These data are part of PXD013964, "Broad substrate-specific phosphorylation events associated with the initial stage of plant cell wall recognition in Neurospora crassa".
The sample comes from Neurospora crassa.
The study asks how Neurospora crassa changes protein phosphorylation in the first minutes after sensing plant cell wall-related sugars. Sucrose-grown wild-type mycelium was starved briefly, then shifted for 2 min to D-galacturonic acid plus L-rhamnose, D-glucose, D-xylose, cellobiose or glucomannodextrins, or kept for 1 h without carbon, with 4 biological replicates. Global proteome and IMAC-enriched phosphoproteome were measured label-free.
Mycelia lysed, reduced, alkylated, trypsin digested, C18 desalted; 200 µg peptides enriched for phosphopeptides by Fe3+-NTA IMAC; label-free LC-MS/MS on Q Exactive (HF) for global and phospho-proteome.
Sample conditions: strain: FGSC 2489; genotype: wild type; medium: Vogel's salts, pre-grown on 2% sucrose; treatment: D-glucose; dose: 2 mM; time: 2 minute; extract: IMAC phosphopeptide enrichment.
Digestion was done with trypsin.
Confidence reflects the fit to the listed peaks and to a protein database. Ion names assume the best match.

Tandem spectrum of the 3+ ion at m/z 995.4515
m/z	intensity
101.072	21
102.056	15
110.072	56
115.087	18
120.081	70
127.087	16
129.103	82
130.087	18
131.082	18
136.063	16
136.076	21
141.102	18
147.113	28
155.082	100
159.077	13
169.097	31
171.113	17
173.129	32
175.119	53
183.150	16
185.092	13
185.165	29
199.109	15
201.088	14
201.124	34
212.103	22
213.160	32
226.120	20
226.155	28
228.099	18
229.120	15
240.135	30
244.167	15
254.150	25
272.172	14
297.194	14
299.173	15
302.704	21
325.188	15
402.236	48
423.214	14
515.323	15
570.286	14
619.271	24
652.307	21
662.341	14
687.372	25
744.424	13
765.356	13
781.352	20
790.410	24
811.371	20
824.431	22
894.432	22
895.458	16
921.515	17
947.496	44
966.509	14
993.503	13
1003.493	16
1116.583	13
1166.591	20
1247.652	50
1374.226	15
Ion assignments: 102.056 -> a1; 110.072 -> imm(H); 129.103 -> y1-H2O; 130.087 -> y1-NH3; 147.113 -> y1; 201.124 -> a2; 229.120 -> b2; 402.236 -> y4; 515.323 -> y5; 619.271 -> b11-H3PO4++; 687.372 -> y7; 811.371 -> b15-H3PO4++; 824.431 -> y8; 895.458 -> y9; 966.509 -> y10; 1166.591 -> y12; 1247.652 -> y13-H2O
Peptide: [Acetyl]-SVKEHHS[Phospho]T[Phospho]VGAIAEAVAEAAHGDLPGTK
Confidence: tentative, 50%
Also possible: [Acetyl]-S[Phospho]VKEHHS[Phospho]TVGAIAEAVAEAAHGDLPGTK (speculative, 25%); [Acetyl]-S[Phospho]VKEHHST[Phospho]VGAIAEAVAEAAHGDLPGTK (speculative, 15%)
These differ only in where the modification sits.
Protein: Woronin sorting complex protein (wsc, U9W802)
Species: Neurospora crassa
Measured neutral mass: 2983.333 Da